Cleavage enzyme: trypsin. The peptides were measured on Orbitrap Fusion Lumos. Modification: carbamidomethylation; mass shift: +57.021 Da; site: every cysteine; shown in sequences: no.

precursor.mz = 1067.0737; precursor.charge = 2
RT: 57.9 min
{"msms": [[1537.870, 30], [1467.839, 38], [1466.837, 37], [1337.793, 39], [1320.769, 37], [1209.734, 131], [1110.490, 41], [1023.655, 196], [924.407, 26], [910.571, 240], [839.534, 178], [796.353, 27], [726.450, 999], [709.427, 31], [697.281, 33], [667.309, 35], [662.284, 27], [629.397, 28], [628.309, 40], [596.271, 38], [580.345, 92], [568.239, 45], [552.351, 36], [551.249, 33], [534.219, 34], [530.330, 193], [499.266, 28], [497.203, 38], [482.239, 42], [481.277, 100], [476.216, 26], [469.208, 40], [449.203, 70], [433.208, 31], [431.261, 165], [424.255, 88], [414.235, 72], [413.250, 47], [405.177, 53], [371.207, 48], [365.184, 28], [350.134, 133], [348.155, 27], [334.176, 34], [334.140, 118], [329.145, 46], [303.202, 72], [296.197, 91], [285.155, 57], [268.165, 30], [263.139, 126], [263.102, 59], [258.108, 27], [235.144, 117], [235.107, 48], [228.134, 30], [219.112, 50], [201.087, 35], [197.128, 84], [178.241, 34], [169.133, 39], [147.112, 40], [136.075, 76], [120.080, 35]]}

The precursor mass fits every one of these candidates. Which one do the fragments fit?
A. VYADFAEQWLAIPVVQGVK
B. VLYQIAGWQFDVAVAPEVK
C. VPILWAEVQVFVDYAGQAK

VYADFAEQWLAIPVVQGVK, labeled A.

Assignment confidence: 99%
Peak labels:
imm(F): 120.08
imm(Y): 136.08
y(1)+: 147.11
int(PV-CO): 169.13
int(PV): 197.13
int(AE): 201.09
int(FA): 219.11
int(VQ): 228.13
int(YA): 235.11
a(2)+: 235.14
int(EQ): 258.11
int(DF): 263.10
b(2)+: 263.14
int(VQG): 285.16
int(PVV): 296.20
y(3)+: 303.20
int(AEQ): 329.15
int(ADF): 334.14
b(3)+: 334.18
int(FAE): 348.16
int(YAD): 350.13
int(WLA): 371.21
int(ADFA): 405.18
y(4)-H2O+: 413.25
y(4)-NH3+: 414.24
int(PVVQ): 424.26
y(4)+: 431.26
b(4)+: 449.20
int(FAEQ): 476.22
int(PVVQG): 481.28
int(YADF): 497.20
int(QWLA): 499.27
y(5)+: 530.33
int(PVVQGV): 580.35
b(5)+: 596.27
y(6)+: 629.40
b(6)+: 667.31
y(7)-NH3+: 709.43
y(7)+: 726.45
b(7)+: 796.35
y(8)+: 839.53
y(9)+: 910.57
b(8)+: 924.41
y(10)+: 1023.66
b(9)+: 1110.49
y(11)+: 1209.73
y(12)-NH3+: 1320.77
y(12)+: 1337.79
y(13)+: 1466.84
y(13)+ iso1: 1467.84
y(14)+: 1537.87